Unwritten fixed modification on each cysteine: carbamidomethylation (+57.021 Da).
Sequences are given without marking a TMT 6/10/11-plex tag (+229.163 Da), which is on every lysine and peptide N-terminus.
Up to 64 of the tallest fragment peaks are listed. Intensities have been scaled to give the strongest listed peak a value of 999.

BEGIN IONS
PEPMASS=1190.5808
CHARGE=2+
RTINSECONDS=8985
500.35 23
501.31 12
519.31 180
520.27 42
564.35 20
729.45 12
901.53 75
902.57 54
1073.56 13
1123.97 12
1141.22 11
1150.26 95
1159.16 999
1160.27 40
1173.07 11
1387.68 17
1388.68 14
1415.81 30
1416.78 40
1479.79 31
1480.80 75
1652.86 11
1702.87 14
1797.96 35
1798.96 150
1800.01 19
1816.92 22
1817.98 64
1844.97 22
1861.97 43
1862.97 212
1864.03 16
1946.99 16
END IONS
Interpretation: SSDPLGDTASNLGSAVDELM(+15.99)R - 90%
Theoretical neutral mass: 2379.1427 Da | Mass error: +1.8 ppm | Intensity explained: 30% | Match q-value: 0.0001 | Source protein: E3 ubiquitin-protein ligase HUWE1 (HUWE1, Q7Z6Z7) | Protein's organism: Homo sapiens | Observed mass: 2379.147 Da | Order taken from the database: S1-D3, P4-L5, G6-D7, T8-A9, S10-L12, G13-D17, E18-R21
Peak assignments: b3 = 519.31, b3+i = 520.27, y4 = 564.35, b5 = 729.45, b7 = 901.53, b7+i = 902.57, b9 = 1073.56, b12 = 1387.68, b12+i = 1388.68, a13 = 1416.78, y14 = 1479.79, b17-18 = 1798.96, b17 = 1816.92, y18-17 = 1844.97, y18 = 1861.97

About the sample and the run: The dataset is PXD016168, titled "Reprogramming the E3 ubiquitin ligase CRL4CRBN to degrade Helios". The sample under study is from Homo sapiens. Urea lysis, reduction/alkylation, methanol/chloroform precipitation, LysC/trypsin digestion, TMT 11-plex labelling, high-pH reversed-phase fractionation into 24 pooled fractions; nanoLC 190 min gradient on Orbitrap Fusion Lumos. Sample conditions: run type: fraction series; strain: Jurkat; material: cells; health: T-cell acute lymphoblastic leukemia cell line; time: 4 hours; tmt channels: vehicle (DMSO) x3, ALV1 1 µM, ALV2 1 µM; fraction: 14. Digestion was done with trypsin. The fragmentation method was CID, and the measurements were made on Orbitrap Fusion Lumos. Low-resolution MS/MS; allow 0.5 m/z on fragment masses.